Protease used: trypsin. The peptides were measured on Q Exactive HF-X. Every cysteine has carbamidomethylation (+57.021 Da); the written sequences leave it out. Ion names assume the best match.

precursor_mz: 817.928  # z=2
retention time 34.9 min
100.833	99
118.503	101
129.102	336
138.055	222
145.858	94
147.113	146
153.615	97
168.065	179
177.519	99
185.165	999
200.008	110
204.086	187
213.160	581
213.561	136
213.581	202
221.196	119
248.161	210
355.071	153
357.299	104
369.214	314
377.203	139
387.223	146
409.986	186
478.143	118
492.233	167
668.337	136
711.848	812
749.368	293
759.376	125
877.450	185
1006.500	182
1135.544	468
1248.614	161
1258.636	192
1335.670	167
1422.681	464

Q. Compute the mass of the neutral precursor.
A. M = (m/z − 1.00728) × 2 = 1633.841 Da.

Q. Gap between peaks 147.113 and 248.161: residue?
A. The peaks are 101.048 apart, matching threonine (T) with residue mass 101.048.

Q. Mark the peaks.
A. y1 = 147.11, y2 = 248.16, y3 = 377.20, y4 = 492.23, y6 = 749.37, y7 = 877.45, y8 = 1006.50, y9 = 1135.54, y10 = 1248.61, y11 = 1335.67, y11(2+) = 668.34, y12 = 1422.68, y12(2+) = 711.85, b2 = 213.16, b4 = 387.22, b11 = 1258.64, y1-18 = 129.10, y13-18(2+) = 759.38, b4-18 = 369.21, a2 = 185.17

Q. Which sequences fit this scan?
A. VISSIEEKEKDETK
Match probability: 0.99

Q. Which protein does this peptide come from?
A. 14-3-3 domain-containing protein (DPMN_062437, A0A9D4C8W1, Dreissena polymorpha), residues 63 to 76.

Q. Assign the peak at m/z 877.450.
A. Identity of m/z 877.450: y7 - the last 7 residues (KEKDETK), charge 1+.

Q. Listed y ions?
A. y1, y2, y3, y4, y6, y7, y8, y9, y10, y11 and y12.